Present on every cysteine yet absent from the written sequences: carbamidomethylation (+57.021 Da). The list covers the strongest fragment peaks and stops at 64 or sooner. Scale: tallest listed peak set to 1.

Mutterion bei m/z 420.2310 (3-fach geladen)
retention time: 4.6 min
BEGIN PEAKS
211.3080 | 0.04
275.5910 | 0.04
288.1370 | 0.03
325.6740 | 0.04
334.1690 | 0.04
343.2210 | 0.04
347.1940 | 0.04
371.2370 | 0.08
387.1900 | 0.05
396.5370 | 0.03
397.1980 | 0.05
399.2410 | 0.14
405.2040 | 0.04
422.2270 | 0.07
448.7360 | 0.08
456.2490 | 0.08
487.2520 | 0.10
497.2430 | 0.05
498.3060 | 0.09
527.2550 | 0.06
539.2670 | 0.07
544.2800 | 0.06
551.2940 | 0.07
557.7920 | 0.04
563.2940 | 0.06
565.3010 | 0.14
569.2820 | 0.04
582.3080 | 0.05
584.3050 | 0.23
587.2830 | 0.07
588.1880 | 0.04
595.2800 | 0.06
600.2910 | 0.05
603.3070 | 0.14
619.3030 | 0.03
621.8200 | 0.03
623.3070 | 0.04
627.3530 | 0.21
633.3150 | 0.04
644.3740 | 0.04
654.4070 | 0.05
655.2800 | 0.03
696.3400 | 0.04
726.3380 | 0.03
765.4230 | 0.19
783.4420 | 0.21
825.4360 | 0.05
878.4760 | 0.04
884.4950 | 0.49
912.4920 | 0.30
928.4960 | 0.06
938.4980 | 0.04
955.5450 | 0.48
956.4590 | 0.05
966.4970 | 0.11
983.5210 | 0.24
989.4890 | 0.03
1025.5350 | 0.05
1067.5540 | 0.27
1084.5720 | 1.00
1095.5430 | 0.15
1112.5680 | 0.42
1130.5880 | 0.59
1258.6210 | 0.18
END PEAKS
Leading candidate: RLEVEREAEK - very high
Formula: C52H91N17O19
Precursor error: +2.7 ppm
Explained intensity: 48%
Protein's organism: Homo sapiens
Identified fragments: 347.1940: y3 +AEK, 989.4890: y8, 399.2410: b3 +RLE, 498.3060: b4 +V, 627.3530: b5 +E, 783.4420: b6 +R, 912.4920: b7 +E, 983.5210: b8 +A, 1112.5680: b9 +E, 1084.5720: y9-H2O, 765.4230: b6-H2O, 966.4970: b8-NH3, 1095.5430: b9-NH3, 371.2370: a3, 884.4950: a7

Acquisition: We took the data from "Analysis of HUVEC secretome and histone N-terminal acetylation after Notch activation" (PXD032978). Source organism: Homo sapiens. The sample: strain: HUVEC; method: timsTOF Pro DDA-PASEF positive mode, C18 nanoLC. Protease: trypsin.